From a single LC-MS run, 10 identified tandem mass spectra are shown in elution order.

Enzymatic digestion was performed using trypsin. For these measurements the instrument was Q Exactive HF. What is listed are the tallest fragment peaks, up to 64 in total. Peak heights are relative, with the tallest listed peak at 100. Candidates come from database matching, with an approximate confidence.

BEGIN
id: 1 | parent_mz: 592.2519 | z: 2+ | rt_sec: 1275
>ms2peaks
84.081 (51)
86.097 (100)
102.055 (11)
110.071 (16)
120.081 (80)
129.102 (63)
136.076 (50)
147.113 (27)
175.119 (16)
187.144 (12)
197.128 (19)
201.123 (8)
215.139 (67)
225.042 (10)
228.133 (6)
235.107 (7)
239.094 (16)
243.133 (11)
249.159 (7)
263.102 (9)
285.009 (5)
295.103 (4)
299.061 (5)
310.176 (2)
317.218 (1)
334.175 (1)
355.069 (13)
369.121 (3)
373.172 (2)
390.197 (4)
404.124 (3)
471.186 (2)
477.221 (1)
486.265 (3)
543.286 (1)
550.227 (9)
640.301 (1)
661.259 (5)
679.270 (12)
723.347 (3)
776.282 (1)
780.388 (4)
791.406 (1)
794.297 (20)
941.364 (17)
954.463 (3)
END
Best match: EIFDEC(cam)NEK 0.99
Chemical formula: C49H74N12O20S
Theoretical neutral mass: 1182.4863 Da
Mass error: +2.5 ppm
Observed mass: 1182.489 Da
Ions assigned: 147.113 is y1; 550.227 is y4; 679.270 is y5; 941.364 is y7; 471.186 is y7 2+; 243.133 is b2; 390.197 is b3; 794.297 is b6; 129.102 is y1-H2O; 373.172 is y3-NH3; 661.259 is y5-H2O; 102.055 is a1; 215.139 is a2; 235.107 is FD-CO internal; 263.102 is FD internal; 404.124 is EC(cam)N internal; 84.081 is imm K-NH3; 86.097 is imm L/I; 120.081 is imm F

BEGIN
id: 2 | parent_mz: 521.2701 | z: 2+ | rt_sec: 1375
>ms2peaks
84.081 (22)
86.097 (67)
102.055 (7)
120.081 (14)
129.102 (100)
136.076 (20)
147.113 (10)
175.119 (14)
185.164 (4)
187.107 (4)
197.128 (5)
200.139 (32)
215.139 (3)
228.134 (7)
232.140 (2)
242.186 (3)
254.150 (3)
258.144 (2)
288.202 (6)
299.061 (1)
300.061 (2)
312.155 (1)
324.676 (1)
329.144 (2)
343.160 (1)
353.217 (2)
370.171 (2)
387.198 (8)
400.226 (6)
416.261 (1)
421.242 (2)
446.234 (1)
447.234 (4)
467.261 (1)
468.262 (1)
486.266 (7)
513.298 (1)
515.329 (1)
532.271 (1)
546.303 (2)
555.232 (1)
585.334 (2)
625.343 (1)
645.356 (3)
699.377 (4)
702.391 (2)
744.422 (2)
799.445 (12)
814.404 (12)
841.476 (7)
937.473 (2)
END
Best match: NIDNVVPDR 0.99
Chemical formula: C43H72N14O16
Theoretical neutral mass: 1040.5251 Da
Mass error: +0.6 ppm
Observed mass: 1040.526 Da
Ions assigned: 175.119 is y1; 387.198 is y3; 486.266 is y4; 585.334 is y5; 699.377 is y6; 814.404 is y7; 228.134 is b2; 343.160 is b3; 370.171 is y3-NH3; 200.139 is a2; 312.155 is VPD internal; 329.144 is DNV internal; 86.097 is imm L/I

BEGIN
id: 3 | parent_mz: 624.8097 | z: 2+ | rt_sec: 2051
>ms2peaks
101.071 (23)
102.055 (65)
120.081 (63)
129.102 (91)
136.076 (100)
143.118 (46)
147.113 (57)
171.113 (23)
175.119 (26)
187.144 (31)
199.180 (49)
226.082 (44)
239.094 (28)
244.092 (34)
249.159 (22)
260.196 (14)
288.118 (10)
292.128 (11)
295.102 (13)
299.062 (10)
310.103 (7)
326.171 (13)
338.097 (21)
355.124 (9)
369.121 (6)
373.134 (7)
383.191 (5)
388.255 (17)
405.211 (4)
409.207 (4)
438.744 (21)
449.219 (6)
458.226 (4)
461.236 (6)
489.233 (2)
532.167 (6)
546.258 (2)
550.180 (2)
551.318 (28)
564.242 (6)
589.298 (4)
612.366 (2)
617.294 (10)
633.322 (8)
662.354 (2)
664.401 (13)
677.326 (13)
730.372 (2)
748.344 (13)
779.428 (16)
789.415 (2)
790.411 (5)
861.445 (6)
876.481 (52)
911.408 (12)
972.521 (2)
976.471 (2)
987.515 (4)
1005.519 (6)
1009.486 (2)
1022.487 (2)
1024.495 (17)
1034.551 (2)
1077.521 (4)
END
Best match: ENEPDIYGAIK 0.99
Chemical formula: C55H85N13O20
Theoretical neutral mass: 1247.6034 Da
Mass error: +1.2 ppm
Observed mass: 1247.605 Da
Ions assigned: 147.113 is y1; 260.196 is y2; 388.255 is y4; 551.318 is y5; 664.401 is y6; 779.428 is y7; 876.481 is y8; 438.744 is y8 2+; 1005.519 is y9; 244.092 is b2; 373.134 is b3; 129.102 is y1-H2O; 987.515 is y9-H2O; 226.082 is b2-H2O; 355.124 is b3-H2O; 102.055 is a1; 292.128 is YGA internal; 326.171 is PDI internal; 405.211 is IYGA internal; 489.233 is PDIY internal; 546.258 is PDIYG internal; 617.294 is PDIYGA internal; 136.076 is imm Y

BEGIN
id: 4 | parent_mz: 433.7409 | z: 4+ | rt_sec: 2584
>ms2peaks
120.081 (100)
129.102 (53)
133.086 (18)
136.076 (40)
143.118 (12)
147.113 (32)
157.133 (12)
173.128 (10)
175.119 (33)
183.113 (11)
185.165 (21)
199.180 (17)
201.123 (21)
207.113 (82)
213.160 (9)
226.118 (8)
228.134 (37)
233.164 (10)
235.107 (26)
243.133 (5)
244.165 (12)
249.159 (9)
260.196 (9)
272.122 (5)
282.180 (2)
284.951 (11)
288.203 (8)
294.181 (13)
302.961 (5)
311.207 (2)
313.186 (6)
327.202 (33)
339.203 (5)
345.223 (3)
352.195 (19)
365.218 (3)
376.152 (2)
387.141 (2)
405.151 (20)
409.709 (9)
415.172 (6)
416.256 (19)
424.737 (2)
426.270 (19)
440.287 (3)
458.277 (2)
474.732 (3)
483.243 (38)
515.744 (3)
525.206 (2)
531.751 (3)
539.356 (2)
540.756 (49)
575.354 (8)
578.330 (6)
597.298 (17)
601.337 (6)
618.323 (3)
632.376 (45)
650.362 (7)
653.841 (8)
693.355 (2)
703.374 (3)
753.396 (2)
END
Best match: INVVILDFDDEKRR 0.99
Chemical formula: C76H126N22O24
Theoretical neutral mass: 1730.9315 Da
Mass error: +1.7 ppm
Observed mass: 1730.934 Da
Ions assigned: 175.119 is y1; 352.195 is y5 2+; 409.709 is y6 2+; 483.243 is y7 2+; 540.756 is y8 2+; 597.298 is y9 2+; 653.841 is y10 2+; 228.134 is b2; 327.202 is b3; 426.270 is b4; 539.356 is b5; 474.732 is y7-NH3 2+; 531.751 is y8-H2O 2+; 313.186 is NVV internal; 120.081 is imm F

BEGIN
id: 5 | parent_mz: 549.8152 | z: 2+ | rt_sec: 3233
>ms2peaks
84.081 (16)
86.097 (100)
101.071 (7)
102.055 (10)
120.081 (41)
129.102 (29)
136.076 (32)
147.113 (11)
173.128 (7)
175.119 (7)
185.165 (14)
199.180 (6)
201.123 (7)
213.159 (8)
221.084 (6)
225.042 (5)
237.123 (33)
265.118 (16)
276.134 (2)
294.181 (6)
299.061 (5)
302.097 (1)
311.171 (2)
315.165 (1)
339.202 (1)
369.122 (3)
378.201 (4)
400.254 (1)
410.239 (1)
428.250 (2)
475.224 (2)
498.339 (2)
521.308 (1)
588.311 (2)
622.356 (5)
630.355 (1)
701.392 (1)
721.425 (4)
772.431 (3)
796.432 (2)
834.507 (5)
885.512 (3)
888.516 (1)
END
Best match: TYLVGASIKF 0.90
Chemical formula: C53H83N11O14
Theoretical neutral mass: 1097.6121 Da
Mass error: +3.4 ppm
Observed mass: 1097.616 Da
Ions assigned: 294.181 is y2; 622.356 is y6; 721.425 is y7; 834.507 is y8; 265.118 is b2; 378.201 is b3; 237.123 is a2; 173.128 is SI-CO internal; 185.165 is LV-CO internal; 201.123 is SI internal; 213.159 is LV internal; 315.165 is VGAS internal; 400.254 is ASIK internal; 84.081 is imm K-NH3; 86.097 is imm L/I; 120.081 is imm F; 136.076 is imm Y

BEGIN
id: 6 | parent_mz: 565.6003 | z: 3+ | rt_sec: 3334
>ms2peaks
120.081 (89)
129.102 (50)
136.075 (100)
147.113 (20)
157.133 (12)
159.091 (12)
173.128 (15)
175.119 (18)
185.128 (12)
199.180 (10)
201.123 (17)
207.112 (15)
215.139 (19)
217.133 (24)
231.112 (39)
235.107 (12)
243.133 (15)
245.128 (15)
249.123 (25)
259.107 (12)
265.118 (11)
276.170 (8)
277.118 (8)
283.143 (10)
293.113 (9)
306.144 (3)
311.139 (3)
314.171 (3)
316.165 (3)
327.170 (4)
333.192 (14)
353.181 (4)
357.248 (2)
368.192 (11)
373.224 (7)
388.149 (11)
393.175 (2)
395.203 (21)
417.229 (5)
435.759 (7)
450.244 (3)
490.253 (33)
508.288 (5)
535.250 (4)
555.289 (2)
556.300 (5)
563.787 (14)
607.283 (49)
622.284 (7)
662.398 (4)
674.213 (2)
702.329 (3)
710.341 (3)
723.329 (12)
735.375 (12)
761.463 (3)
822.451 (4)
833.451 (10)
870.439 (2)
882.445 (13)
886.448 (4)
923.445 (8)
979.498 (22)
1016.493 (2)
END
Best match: EFEYFPFKPDGYR 0.99
Chemical formula: C83H107N17O22
Theoretical neutral mass: 1693.7777 Da
Mass error: +0.8 ppm
Observed mass: 1693.779 Da
Ions assigned: 175.119 is y1; 395.203 is y3; 607.283 is y5; 735.375 is y6; 368.192 is y6 2+; 882.445 is y7; 979.498 is y8; 490.253 is y8 2+; 563.787 is y9 2+; 277.118 is b2; 259.107 is b2-H2O; 388.149 is b3-H2O; 249.123 is a2; 217.133 is FP-CO internal; 245.128 is FP internal; 265.118 is EY-CO internal; 276.170 is FK internal; 283.143 is YF-CO internal; 293.113 is EY internal; 311.139 is YF internal; 373.224 is PFK internal; 120.081 is imm F; 136.075 is imm Y

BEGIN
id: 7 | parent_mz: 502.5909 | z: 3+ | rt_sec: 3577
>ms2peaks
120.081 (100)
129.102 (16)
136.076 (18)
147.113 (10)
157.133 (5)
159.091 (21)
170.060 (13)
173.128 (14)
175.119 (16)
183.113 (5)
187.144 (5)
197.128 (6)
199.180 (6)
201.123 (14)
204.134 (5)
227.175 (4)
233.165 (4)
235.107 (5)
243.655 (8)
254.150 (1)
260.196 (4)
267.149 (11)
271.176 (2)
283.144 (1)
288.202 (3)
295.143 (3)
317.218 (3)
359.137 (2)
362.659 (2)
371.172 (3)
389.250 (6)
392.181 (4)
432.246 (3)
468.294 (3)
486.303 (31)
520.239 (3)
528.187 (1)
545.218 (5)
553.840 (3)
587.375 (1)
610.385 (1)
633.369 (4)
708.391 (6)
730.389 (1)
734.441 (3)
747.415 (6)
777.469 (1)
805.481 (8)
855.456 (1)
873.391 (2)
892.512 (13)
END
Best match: WPGGM(ox)LTNFPTIR 0.98
Chemical formula: C69H104N18O18S
Theoretical neutral mass: 1504.7497 Da
Mass error: +0.8 ppm
Observed mass: 1504.751 Da
Ions assigned: 175.119 is y1; 288.202 is y2; 389.250 is y3; 486.303 is y4; 243.655 is y4 2+; 633.369 is y5; 747.415 is y6; 545.218 is b5; 873.391 is b8; 271.176 is y2-NH3; 468.294 is y4-H2O; 730.389 is y6-NH3; 359.137 is PGGM(ox) internal; 120.081 is imm F; 159.091 is imm W

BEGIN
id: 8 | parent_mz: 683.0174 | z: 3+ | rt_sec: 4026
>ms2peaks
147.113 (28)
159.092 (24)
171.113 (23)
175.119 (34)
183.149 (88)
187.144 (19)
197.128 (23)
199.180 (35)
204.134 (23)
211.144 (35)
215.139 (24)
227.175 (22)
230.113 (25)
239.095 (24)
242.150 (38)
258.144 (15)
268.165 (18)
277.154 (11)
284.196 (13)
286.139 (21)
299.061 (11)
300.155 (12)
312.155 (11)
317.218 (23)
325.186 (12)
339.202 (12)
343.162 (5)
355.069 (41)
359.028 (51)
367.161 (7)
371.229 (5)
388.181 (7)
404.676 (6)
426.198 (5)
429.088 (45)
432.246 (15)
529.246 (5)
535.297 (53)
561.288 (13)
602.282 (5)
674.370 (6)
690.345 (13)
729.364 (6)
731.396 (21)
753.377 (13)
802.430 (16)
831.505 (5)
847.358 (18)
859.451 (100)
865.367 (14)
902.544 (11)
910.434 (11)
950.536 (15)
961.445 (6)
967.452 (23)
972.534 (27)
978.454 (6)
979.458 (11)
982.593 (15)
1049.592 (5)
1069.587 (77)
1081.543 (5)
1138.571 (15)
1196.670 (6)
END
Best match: TQSAFSEGGLPIGAGLEDLGK 0.99
Chemical formula: C89H143N23O32
Theoretical neutral mass: 2046.0269 Da
Mass error: +1.7 ppm
Observed mass: 2046.030 Da
Ions assigned: 147.113 is y1; 204.134 is y2; 317.218 is y3; 432.246 is y4; 561.288 is y5; 674.370 is y6; 731.396 is y7; 802.430 is y8; 859.451 is y9; 972.534 is y10; 1069.587 is y11; 535.297 is y11 2+; 230.113 is b2; 388.181 is b4; 865.367 is b9; 978.454 is b10; 847.358 is b9-H2O; 242.150 is IGA internal; 268.165 is GLP internal; 286.139 is DLG internal; 300.155 is GLE internal; 325.186 is GGLP internal; 339.202 is PIGA internal

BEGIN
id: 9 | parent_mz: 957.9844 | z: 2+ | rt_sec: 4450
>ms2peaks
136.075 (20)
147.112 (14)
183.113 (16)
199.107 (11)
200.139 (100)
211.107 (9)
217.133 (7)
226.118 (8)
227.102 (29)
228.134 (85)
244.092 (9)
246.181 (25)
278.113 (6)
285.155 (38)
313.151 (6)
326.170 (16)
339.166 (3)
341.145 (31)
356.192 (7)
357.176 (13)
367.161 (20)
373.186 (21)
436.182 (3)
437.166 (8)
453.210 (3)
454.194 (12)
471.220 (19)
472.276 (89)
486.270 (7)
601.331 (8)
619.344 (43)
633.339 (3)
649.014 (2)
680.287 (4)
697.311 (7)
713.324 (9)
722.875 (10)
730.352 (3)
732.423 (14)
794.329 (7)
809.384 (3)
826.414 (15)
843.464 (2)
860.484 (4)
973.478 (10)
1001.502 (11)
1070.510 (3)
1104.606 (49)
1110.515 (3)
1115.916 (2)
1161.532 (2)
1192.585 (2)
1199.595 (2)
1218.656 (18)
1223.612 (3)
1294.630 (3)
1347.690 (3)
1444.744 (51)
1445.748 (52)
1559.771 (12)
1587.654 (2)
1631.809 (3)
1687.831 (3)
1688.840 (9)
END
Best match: NLGADPENPFQIFPEVK 0.99
Chemical formula: C88H131N21O27
Theoretical neutral mass: 1913.9523 Da
Mass error: +1.0 ppm
Observed mass: 1913.954 Da
Ions assigned: 147.112 is y1; 246.181 is y2; 472.276 is y4; 619.344 is y5; 732.423 is y6; 860.484 is y7; 1104.606 is y9; 1218.656 is y10; 1347.690 is y11; 1444.744 is y12; 722.875 is y12 2+; 1559.771 is y13; 1687.831 is y15; 228.134 is b2; 285.155 is b3; 356.192 is b4; 471.220 is b5; 697.311 is b7; 601.331 is y5-H2O; 843.464 is y7-NH3; 211.107 is b2-NH3; 339.166 is b4-NH3; 453.210 is b5-H2O; 454.194 is b5-NH3; 680.287 is b7-NH3; 794.329 is b8-NH3; 200.139 is a2; 199.107 is PE-CO internal; 227.102 is PE internal; 244.092 is EN internal; 326.170 is PEV internal; 341.145 is PEN internal; 357.176 is LGAD internal; 373.186 is PFQ internal; 486.270 is PFQI internal; 633.339 is PFQIF internal; 713.324 is PENPFQ internal; 1445.748 is y12 isotope

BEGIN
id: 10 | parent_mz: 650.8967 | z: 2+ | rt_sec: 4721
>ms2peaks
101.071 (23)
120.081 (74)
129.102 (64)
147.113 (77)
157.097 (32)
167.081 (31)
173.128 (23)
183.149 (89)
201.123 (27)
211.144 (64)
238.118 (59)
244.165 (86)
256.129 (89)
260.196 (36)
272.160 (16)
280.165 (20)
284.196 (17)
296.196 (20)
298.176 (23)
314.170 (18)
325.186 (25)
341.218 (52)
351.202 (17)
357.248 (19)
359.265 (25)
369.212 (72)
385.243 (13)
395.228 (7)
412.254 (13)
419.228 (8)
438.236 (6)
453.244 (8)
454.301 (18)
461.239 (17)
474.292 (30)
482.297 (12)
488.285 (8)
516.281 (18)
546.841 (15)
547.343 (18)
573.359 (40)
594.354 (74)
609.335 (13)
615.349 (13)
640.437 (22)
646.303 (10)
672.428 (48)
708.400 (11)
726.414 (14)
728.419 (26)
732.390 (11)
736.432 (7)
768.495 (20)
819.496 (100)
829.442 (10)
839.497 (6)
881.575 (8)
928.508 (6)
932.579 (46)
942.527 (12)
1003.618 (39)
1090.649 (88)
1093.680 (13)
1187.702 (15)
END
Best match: LPSALFVVDVLK 0.99
Chemical formula: C63H105N13O16
Theoretical neutral mass: 1299.7802 Da
Mass error: -1.1 ppm
Observed mass: 1299.779 Da
Ions assigned: 147.113 is y1; 260.196 is y2; 359.265 is y3; 474.292 is y4; 573.359 is y5; 672.428 is y6; 819.496 is y7; 932.579 is y8; 1003.618 is y9; 1090.649 is y10; 1187.702 is y11; 594.354 is y11 2+; 211.144 is b2; 298.176 is b3; 369.212 is b4; 482.297 is b5; 942.527 is b9; 129.102 is y1-H2O; 280.165 is b3-H2O; 351.202 is b4-H2O; 183.149 is a2; 341.218 is a4; 454.301 is a5; 238.118 is PSA-H2O internal; 256.129 is PSA internal; 272.160 is SAL internal; 314.170 is VVD internal; 419.228 is SALF internal; 461.239 is FVVD internal; 516.281 is PSALF internal; 615.349 is PSALFV internal; 120.081 is imm F